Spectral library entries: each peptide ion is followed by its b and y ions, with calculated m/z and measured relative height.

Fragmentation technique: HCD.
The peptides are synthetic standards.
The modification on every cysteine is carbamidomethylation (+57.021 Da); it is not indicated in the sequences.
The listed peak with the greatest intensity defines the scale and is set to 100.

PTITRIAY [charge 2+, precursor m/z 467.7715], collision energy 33
182.081 [13] (y1) / 199.108 [21] (b2) / 253.118 [3] (y2) / 285.174 [9] (b5 2+) / 312.179 [8] (y5 2+) / 341.716 [5] (b6 2+) / 377.235 [5] (b7 2+) / 522.303 [5] (y4) / 569.341 [5] (b5) / 623.351 [35] (y5)
682.425 [3] (b6) / 736.435 [75] (y6) / 753.462 [5] (b7) / 837.483 [100] (y7)

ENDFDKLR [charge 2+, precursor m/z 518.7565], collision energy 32
175.119 [52] (y1) / 244.093 [10] (b2) / 266.166 [2] (y4 2+) / 288.203 [56] (y2) / 339.700 [43] (y5 2+) / 359.120 [11] (b3) / 397.214 [36] (y6 2+) / 416.298 [83] (y3) / 454.235 [46] (y7 2+) / 531.325 [100] (y4)
678.393 [73] (y5) / 793.420 [84] (y6) / 862.394 [4] (b7) / 907.463 [13] (y7)

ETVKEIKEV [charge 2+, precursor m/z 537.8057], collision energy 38
118.086 [46] (y1) / 231.098 [66] (b2) / 247.129 [20] (y2) / 330.166 [12] (b3) / 373.226 [22] (y6 2+) / 375.224 [90] (y3) / 414.745 [17] (b7 2+) / 422.761 [10] (y7 2+) / 458.261 [44] (b4) / 473.284 [10] (y8 2+)
479.266 [54] (b8 2+) / 488.308 [22] (y4) / 587.304 [100] (b5) / 617.350 [24] (y5) / 700.388 [49] (b6) / 745.445 [73] (y6) / 828.483 [10] (b7) / 844.514 [20] (y7) / 957.525 [10] (b8)

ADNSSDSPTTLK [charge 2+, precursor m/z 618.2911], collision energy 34
147.113 [32] (y1) / 187.071 [49] (b2) / 260.197 [23] (y2) / 301.114 [18] (b3) / 361.245 [30] (y3) / 388.146 [11] (b4) / 462.292 [10] (y4) / 559.345 [85] (y5) / 582.773 [2] (y11 2+) / 646.377 [87] (y6)
761.404 [79] (y7) / 848.436 [100] (y8) / 935.468 [63] (y9) / 1049.511 [22] (y10) / 1164.538 [4] (y11)

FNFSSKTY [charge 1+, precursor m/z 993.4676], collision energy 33
182.081 [2] (y1) / 262.119 [100] (b2) / 283.129 [5] (y2) / 409.187 [36] (b3) / 411.224 [21] (y3) / 496.219 [9] (b4) / 498.256 [12] (y4) / 583.251 [4] (b5) / 585.288 [11] (y5) / 711.346 [9] (b6)
732.356 [10] (y6) / 812.394 [29] (b7)

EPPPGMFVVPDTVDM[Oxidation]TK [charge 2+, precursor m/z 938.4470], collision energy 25
147.113 [2] (y1) / 227.103 [6] (b2) / 248.160 [1] (y2) / 324.155 [4] (b3) / 395.196 [4] (y3) / 510.223 [4] (y4) / 609.270 [2] (b6) / 710.339 [10] (y6) / 756.339 [1] (b7) / 776.873 [2] (y14 2+)
825.399 [100] (y15 2+) / 855.407 [3] (b8) / 873.926 [11] (y16 2+) / 922.419 [60] (y8) / 954.475 [4] (b9) / 1021.487 [26] (y9) / 1120.555 [18] (y10) / 1267.624 [15] (y11) / 1398.664 [2] (y12) / 1455.686 [2] (y13)
1552.739 [7] (y14) / 1649.791 [6] (y15)

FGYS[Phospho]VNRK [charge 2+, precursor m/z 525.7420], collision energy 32
147.113 [92] (y1) / 205.097 [100] (b2) / 303.214 [17] (y2) / 368.160 [14] (b3) / 417.257 [85] (y3) / 452.208 [35] (y7 2+) / 516.325 [65] (y4) / 683.324 [37] (y5) / 903.408 [30] (y7)

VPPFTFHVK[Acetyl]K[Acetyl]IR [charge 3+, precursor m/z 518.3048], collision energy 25
197.128 [9] (b2) / 364.245 [1] (y5 2+) / 556.832 [2] (y8 2+) / 628.414 [1] (y4) / 630.367 [3] (y9 2+) / 678.893 [100] (y10 2+) / 727.419 [10] (y11 2+) / 864.541 [1] (y6)

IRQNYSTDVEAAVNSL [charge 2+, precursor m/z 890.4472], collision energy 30
132.102 [7] (y1) / 219.134 [33] (y2) / 270.192 [8] (b2) / 333.177 [35] (y3) / 398.251 [4] (b3) / 432.245 [7] (y4) / 489.736 [40] (b8 2+) / 503.282 [5] (y5) / 512.294 [10] (b4) / 539.270 [41] (b9 2+)
603.791 [92] (b10 2+) / 639.310 [86] (b11 2+) / 674.828 [28] (b12 2+) / 675.357 [37] (b5) / 762.389 [14] (b6) / 824.900 [12] (b15 2+) / 863.437 [15] (b7) / 978.464 [100] (b8) / 1077.532 [38] (b9) / 1206.575 [68] (b10)
1277.612 [53] (b11) / 1348.649 [98] (b12) / 1447.718 [54] (b13) / 1561.760 [5] (b14)

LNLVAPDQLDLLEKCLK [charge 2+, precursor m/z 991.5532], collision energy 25
147.113 [1] (y1) / 228.134 [32] (b2) / 260.197 [2] (y2) / 341.218 [52] (b3) / 420.228 [6] (y3) / 440.287 [25] (b4) / 511.324 [26] (b5) / 548.323 [8] (y4) / 677.365 [7] (y5) / 687.869 [2] (y11 2+)
723.404 [2] (b7) / 736.395 [34] (y12 2+) / 771.913 [46] (y13 2+) / 790.449 [4] (y6) / 821.448 [23] (y14 2+) / 877.990 [20] (y15 2+) / 903.533 [9] (y7) / 935.011 [6] (y16 2+) / 964.546 [3] (b9) / 1018.560 [6] (y8)
1079.573 [2] (b10) / 1131.644 [3] (y9) / 1259.703 [7] (y10) / 1305.741 [2] (b12) / 1434.784 [2] (b13) / 1471.782 [100] (y12) / 1542.820 [41] (y13) / 1641.888 [6] (y14) / 1722.909 [2] (b15) / 1754.972 [2] (y15)

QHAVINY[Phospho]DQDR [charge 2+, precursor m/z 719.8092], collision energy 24
175.119 [15] (y1) / 266.125 [20] (b2) / 337.162 [16] (b3) / 418.204 [24] (y3) / 436.230 [9] (b4) / 533.231 [5] (y4) / 549.314 [5] (b5) / 655.780 [15] (y10 2+) / 776.261 [7] (y5) / 890.304 [72] (y6)
1003.388 [100] (y7) / 1021.414 [3] (b8) / 1102.456 [40] (y8) / 1173.494 [62] (y9)

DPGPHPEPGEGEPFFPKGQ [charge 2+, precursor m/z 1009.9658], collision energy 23
429.246 [12] (y4) / 504.220 [2] (b5) / 576.314 [2] (y5) / 730.315 [1] (b7) / 820.435 [4] (y7) / 826.889 [1] (y15 2+) / 875.415 [2] (y16 2+) / 903.926 [13] (y17 2+) / 952.452 [100] (y18 2+) / 1199.496 [2] (b12)
1289.616 [1] (y12)

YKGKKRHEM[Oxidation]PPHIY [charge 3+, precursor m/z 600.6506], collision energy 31
182.081 [6] (y1) / 292.166 [13] (b2) / 295.165 [24] (y2) / 432.224 [2] (y3) / 514.293 [3] (b8 2+) / 587.811 [5] (b9 2+) / 598.287 [2] (y9 2+) / 626.330 [6] (y5) / 636.338 [2] (b10 2+) / 662.335 [5] (y10 2+)
684.864 [3] (b11 2+) / 726.382 [2] (y11 2+) / 753.393 [100] (b12 2+) / 754.893 [68] (y12 2+) / 809.935 [3] (b13 2+) / 818.941 [6] (y13 2+)